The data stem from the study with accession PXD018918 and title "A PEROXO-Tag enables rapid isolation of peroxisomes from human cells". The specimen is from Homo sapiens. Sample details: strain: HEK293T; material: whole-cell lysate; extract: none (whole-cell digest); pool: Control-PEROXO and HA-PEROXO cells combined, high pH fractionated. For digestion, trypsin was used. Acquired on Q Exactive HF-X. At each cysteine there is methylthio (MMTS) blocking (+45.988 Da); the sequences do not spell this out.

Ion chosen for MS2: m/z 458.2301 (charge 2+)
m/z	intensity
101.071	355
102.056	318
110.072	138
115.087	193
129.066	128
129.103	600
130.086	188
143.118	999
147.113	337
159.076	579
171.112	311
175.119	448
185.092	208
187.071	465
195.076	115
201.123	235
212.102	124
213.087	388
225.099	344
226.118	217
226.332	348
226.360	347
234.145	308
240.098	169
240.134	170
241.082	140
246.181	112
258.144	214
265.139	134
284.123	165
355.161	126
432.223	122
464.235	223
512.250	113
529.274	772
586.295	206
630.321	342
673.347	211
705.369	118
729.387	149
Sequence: DAVTPQER [99%]
Elemental formula: C37H62N12O15; Monoisotopic mass: 914.4458 Da; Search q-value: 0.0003; Protein match: Cyanocobalamin reductase / alkylcobalamin dealkylase (MMACHC, Q9Y4U1); Organism: Homo sapiens; Precursor neutral mass: 914.446 Da; Stretches of unproven order: D1-A2, Q6-E7
Fragment annotation: 175.12 y1; 432.22 y3; 529.27 y4; 265.14 y4++; 630.32 y5; 729.39 y6; 187.07 b2; 512.25 y4-NH3; 159.08 a2; 258.14 a3; 355.16 internal PQE; 101.07 immonium Q; 102.06 immonium E